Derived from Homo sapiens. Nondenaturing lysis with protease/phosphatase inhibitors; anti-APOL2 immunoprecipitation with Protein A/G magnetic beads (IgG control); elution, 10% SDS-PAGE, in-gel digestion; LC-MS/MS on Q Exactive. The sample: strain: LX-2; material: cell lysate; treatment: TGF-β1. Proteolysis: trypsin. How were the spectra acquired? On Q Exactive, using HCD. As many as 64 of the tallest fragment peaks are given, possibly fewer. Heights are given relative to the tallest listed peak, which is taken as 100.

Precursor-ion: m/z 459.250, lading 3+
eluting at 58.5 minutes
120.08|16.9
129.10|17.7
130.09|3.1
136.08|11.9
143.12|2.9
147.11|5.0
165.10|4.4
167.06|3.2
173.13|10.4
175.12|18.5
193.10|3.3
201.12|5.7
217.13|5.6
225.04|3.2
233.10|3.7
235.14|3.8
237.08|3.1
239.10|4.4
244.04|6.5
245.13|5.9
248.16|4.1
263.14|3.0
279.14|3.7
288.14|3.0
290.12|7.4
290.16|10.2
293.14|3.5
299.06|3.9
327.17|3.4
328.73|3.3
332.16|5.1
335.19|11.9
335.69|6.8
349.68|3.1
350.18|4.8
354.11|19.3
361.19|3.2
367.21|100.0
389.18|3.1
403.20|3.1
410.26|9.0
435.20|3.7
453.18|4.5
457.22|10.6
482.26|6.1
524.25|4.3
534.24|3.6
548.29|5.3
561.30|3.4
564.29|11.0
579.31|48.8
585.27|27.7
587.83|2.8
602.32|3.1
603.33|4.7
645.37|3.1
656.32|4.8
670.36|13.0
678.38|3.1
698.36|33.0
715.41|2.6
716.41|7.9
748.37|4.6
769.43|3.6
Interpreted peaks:
- y1 +K, 147.11
- y2 +T, 248.16
- y3 +S, 335.19
- y4 +F, 482.26
- y5 +P, 579.31
- y5 2+, 290.16
- y6 +V, 678.38
- b4, 457.22
- b5 +Q, 585.27
- b5 2+, 293.14
- b6 +L, 698.36
- b6 2+, 349.68
- y1-H2O, 129.10
- y1-NH3, 130.09
- y5-H2O, 561.30
- a6, 670.36
- internal PFS, 332.16
- imm. F, 120.08
Candidate sequences:
#1 QRGDQLVPFSTK - very strong, 99%
Modifications: none | Formula: C60H98N18O19 | Calculated mass: 1374.7256 Da | Matched intensity: 40% | From protein: Transmembrane protein 43 (TMEM43, Q9BTV4) | Location: 267-278 | Taxon: Homo sapiens | Precursor neutral mass: 1374.728 Da